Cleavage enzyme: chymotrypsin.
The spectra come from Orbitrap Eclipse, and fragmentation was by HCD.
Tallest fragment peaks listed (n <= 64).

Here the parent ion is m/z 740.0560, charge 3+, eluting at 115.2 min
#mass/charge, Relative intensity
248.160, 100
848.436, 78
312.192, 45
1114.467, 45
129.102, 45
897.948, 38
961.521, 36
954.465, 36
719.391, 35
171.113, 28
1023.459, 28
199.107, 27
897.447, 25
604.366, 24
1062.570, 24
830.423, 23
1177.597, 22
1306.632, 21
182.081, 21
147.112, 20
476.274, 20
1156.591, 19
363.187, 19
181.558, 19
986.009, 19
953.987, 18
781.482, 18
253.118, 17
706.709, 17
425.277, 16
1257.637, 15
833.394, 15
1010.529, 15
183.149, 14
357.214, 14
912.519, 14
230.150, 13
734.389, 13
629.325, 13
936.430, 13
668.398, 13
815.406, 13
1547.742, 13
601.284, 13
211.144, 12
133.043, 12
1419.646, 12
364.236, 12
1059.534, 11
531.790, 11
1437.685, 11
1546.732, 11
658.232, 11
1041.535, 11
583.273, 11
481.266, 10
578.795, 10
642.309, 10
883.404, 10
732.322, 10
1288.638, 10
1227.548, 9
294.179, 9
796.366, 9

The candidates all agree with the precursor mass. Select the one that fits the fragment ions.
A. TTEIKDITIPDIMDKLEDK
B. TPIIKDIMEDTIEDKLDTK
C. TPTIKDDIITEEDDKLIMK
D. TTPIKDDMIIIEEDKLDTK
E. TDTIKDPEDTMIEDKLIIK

B, which is TPIIKDIMEDTIEDKLDTK. The b and y ion matches total 1 for A, 29 for B, 3 for C, 8 for D and 2 for E.

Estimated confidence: 99%
Fragment matches:
m/z 129.102: y1-H2O
m/z 147.112: y1
m/z 171.113: a2
m/z 183.149: int. PI-CO
m/z 199.107: b2
m/z 211.144: int. PI
m/z 230.150: y2-H2O
m/z 248.160: y2
m/z 294.179: b3-H2O
m/z 312.192: b3
m/z 357.214: int. IKD
m/z 363.187: y3
m/z 425.277: b4
m/z 476.274: y4
m/z 481.266: y8++
m/z 531.790: y9++
m/z 578.795: b10++
m/z 604.366: y5
m/z 629.325: b11++
m/z 668.398: b6
m/z 719.391: y6
m/z 734.389: parent-NH3+++
m/z 781.482: b7
m/z 830.423: y7-H2O
m/z 833.394: y14++
m/z 848.436: y7
m/z 897.447: y15++
m/z 897.948: y15++ isotope
m/z 912.519: b8
m/z 953.987: y16++
m/z 961.521: y8
m/z 986.009: b17++
m/z 1010.529: y17++
m/z 1062.570: y9
m/z 1156.591: b10
m/z 1177.597: y10
m/z 1257.637: b11
m/z 1288.638: y11-H2O
m/z 1306.632: y11
m/z 1437.685: y12